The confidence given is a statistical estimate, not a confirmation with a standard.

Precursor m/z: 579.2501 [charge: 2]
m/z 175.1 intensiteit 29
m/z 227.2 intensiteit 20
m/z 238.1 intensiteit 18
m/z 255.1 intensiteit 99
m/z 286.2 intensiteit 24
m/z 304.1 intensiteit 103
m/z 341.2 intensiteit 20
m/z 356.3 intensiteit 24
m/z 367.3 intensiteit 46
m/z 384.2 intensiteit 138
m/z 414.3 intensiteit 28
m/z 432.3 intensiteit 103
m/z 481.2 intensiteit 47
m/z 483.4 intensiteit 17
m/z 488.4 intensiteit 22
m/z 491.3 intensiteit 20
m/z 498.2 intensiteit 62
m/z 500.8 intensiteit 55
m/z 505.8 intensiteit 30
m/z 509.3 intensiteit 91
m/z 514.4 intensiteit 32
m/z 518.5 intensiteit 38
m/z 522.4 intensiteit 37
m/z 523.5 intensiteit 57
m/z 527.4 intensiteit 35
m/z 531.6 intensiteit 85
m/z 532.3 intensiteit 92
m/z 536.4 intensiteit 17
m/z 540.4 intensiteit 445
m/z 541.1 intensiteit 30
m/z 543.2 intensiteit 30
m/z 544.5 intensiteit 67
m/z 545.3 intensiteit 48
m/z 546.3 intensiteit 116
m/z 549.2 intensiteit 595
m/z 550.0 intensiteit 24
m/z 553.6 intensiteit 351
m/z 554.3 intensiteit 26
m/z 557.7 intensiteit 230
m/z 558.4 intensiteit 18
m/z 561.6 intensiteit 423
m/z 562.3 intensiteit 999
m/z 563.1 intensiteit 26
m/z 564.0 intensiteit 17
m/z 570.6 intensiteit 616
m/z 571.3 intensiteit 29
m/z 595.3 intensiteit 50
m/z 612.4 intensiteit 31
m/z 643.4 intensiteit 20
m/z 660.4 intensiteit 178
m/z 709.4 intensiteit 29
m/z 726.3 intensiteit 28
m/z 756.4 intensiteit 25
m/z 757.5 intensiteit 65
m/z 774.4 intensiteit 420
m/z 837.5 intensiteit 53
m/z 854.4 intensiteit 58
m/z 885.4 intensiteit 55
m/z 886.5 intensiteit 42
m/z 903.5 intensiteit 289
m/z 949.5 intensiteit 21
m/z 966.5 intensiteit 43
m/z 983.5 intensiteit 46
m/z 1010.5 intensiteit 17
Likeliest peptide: [+26.0157]-NNENNNQER
How sure: 80%
Measured neutral mass: 1156.486 Da
Peak identities: 175.1: y1, 227.2: a2, 238.1: b2-NH3, 255.1: b2, 286.2: y2-H2O, 304.1: y2, 356.3: a3, 367.3: b3-NH3, 384.2: b3, 414.3: y3-H2O, 432.3: y3, 481.2: b4-NH3, 498.2: b4, 509.3: y8++, 546.3: y4, 570.6: precursor-H2O++, 595.3: b5-NH3, 612.4: b5, 643.4: y5-NH3, 660.4: y5, 709.4: b6-NH3, 726.3: b6, 756.4: y6-H2O, 774.4: y6, 854.4: b7, 885.4: y7-H2O, 903.5: y7, 966.5: b8-NH3, 983.5: b8

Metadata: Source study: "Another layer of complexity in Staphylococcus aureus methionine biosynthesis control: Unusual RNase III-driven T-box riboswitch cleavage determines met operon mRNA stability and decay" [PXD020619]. Source species: Staphylococcus aureus subsp. aureus str. Newman. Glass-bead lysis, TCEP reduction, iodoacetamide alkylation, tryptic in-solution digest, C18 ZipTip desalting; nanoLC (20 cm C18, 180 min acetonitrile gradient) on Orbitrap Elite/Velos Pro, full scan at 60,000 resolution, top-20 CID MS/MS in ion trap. The digesting enzyme was trypsin. Fragmentation was carried out by CID. The fragment scans are low resolution (about ±0.5 m/z).